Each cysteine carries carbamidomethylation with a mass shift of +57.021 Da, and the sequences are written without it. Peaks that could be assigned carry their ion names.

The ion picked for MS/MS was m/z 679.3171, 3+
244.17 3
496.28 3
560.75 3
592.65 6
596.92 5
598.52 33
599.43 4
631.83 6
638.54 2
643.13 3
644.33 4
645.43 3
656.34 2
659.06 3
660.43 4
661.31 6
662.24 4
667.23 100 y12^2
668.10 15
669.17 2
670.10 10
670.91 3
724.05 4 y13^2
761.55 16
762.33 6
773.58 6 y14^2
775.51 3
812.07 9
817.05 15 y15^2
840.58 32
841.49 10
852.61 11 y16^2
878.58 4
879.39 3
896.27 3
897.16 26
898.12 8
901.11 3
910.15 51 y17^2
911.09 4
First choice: GCDASVLLDASPENPHPEK
Conf.: fairly high
Calculated mass: 2034.9317 Da
Explained intensity: 42%
Backbone bonds with an ion: 6 of 18
Observed mass: 2034.929 Da
Residues the ladder does not order: G1-C2, L8-K19

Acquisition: Protein cleavage by trypsin. The data were collected using CID fragmentation. Fragment tolerance: 0.5 m/z.